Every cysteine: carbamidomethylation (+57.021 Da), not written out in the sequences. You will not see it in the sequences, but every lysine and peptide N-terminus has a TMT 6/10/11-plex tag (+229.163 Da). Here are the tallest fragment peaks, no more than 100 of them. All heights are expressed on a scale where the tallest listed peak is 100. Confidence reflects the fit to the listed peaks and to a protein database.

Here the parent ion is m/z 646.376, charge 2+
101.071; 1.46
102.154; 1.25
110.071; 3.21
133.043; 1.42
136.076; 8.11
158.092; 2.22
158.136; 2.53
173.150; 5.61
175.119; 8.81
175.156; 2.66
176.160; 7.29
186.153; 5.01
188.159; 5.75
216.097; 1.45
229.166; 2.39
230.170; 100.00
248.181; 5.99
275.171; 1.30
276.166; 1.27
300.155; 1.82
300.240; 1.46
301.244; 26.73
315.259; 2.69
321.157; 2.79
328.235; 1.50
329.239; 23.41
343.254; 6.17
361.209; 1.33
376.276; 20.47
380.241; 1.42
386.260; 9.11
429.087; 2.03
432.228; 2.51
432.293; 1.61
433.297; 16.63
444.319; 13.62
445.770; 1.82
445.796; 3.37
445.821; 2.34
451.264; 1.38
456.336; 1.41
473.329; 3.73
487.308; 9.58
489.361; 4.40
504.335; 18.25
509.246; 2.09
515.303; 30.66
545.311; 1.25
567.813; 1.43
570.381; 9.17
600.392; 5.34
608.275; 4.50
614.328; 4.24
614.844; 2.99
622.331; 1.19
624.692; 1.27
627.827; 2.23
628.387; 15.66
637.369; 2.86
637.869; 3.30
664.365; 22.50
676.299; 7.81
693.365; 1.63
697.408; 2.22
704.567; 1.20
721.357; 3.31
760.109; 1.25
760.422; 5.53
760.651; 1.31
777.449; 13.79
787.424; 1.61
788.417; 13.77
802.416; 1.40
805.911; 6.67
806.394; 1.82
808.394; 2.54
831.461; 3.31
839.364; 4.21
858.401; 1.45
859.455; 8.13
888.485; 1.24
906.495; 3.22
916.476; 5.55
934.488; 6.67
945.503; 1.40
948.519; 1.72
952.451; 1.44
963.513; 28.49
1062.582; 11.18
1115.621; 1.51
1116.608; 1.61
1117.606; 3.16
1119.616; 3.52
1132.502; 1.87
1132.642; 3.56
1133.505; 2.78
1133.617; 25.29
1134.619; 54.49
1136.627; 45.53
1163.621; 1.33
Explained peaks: immonium C(cam) 133.043 | whole tag 230.170 | GEL internal 300.155 | a1 301.244 | b1 329.239 | y1 376.276 | b2 386.260 | y2 433.297 | a3 487.308 | y3 504.335 | b3 515.303 | a4 600.392 | b4 628.387 | p-H2O++ 637.369 | p-NH3++ 637.869 | y4 664.365 | y5-NH3 760.422 | y5 777.449 | b5 788.417 | a6 831.461 | b6 859.455 | y6-H2O 888.485 | y6 906.495 | b7 916.476 | y7-H2O 945.503 | y7 963.513
Sequence: VGELCAGK
ID confidence: 99%
PTMs: only the fixed ones
Intensity explained: 52%
Protein: Vinculin (Vcl, P85972)
Protein positions: 309-316
Species: Rattus norvegicus

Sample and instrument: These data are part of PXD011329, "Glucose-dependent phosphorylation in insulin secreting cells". Organism of origin: Rattus norvegicus. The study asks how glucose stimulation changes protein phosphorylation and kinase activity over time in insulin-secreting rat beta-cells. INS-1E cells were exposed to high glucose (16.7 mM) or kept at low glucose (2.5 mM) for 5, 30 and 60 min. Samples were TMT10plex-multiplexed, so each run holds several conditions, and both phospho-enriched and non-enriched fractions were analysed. The sample: strain: INS-1E; material: cell lysate; medium: Krebs-Ringer bicarbonate HEPES buffer; multiplexed conditions: high glucose 16.7 mM and low glucose 2.5 mM at 5, 30 and 60 min. Protease for the digest: trypsin. The instrument in this experiment was LTQ Orbitrap Elite.